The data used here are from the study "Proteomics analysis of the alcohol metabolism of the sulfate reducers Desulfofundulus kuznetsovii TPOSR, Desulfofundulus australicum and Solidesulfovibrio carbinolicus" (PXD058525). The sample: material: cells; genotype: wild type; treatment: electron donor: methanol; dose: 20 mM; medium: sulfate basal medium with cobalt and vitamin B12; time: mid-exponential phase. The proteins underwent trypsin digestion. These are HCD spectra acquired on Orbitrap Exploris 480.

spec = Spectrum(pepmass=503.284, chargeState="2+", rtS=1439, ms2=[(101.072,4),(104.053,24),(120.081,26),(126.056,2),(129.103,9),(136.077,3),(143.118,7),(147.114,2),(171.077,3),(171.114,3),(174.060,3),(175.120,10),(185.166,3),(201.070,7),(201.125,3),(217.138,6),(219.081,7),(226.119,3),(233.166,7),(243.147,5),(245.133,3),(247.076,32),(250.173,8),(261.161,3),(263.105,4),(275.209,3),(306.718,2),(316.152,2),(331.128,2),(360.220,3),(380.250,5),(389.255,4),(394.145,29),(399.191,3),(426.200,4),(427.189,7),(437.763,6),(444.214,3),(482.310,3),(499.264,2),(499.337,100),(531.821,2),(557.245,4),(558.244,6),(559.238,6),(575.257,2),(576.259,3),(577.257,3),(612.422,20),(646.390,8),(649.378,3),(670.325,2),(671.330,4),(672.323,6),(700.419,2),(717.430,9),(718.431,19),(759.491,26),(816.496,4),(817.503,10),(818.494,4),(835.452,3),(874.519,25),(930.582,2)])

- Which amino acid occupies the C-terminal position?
  Residue: arginine (R).

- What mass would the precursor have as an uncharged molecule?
  1004.553 Da, the result of (m/z minus 1.00728) times 2.

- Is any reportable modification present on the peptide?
  No, there is none to report.

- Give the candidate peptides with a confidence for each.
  {"MDFLPVKR": "firm"}

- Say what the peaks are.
  M immonium (104.053); F immonium (120.081); y1 (175.120); a2 (219.081); int FL-CO (233.166); b2 (247.076); y4 2+ (250.173); int FL (261.161); int DF (263.105); y5 2+ (306.718); y6 2+ (380.250); b3 (394.145); y7 2+ (437.763); y4-NH3 (482.310); y4 (499.337); y5 (612.422); y6 (759.491); y7 (874.519)
Probable second peptide in the scan: QSDLMIVAGTVNKK, charge 3, m/z 501.95; its peaks: y1 (147.114); y2 (275.209); b3 (331.128); y3 (389.255); b4 (444.214); b5 (575.257); y6 (646.390); y7 (717.430); y8 (816.496)